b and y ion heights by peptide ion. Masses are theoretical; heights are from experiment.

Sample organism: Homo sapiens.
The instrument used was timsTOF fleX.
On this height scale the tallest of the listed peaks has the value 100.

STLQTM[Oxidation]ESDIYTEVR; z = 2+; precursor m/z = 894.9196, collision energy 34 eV
430.230 60 b4
504.278 69 y4
531.277 75 b5
667.341 100 y5
678.313 31 b6
780.425 64 y6
807.355 43 b7
894.387 70 b8
895.452 73 y7
982.484 90 y8
1258.562 37 y10
1285.562 49 b11
1359.610 57 y11

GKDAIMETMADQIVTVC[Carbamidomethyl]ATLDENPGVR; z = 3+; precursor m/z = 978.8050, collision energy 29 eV
428.262 51 y4
542.305 32 y5
671.347 35 y6
752.363 100 b14++
786.374 60 y7
846.403 32 b8
979.486 74 y18++
1000.506 15 y9
1071.543 50 y10
1075.021 36 b20++
1197.055 46 b22++

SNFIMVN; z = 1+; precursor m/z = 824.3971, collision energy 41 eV
349.151 55 b3
363.170 49 y3
462.235 100 b4
593.275 47 b5
623.322 40 y5
692.344 97 b6

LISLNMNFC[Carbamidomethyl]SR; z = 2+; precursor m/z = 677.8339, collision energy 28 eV
314.207 100 b3
422.182 59 y3
541.334 36 b5
569.250 46 y4
672.375 36 b6
683.293 50 y5
814.333 80 y6
928.376 51 y7
1041.460 39 y8
1128.492 50 y9

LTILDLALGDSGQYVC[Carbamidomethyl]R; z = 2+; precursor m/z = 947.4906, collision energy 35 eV
434.218 28 y3
441.307 21 b4
597.281 22 y4
669.418 30 b6
725.340 23 y5
740.455 22 b7
782.361 38 y6
853.539 50 b8
869.393 26 y7
910.561 100 b9
984.420 27 y8
1025.588 18 b10
1041.442 43 y9
1154.526 25 y10
1225.563 23 y11
1297.700 29 b13
1338.647 30 y12
1453.674 14 y13
1460.763 15 b14

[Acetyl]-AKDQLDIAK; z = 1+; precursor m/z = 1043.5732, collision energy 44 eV
446.261 74 y4
485.235 69 b4
559.345 90 y5
598.320 99 b5
802.430 72 y7
897.468 100 b8

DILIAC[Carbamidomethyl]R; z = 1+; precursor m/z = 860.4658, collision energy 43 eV
406.187 42 y3
455.286 68 b4
526.324 100 b5
632.355 45 y5
745.439 65 y6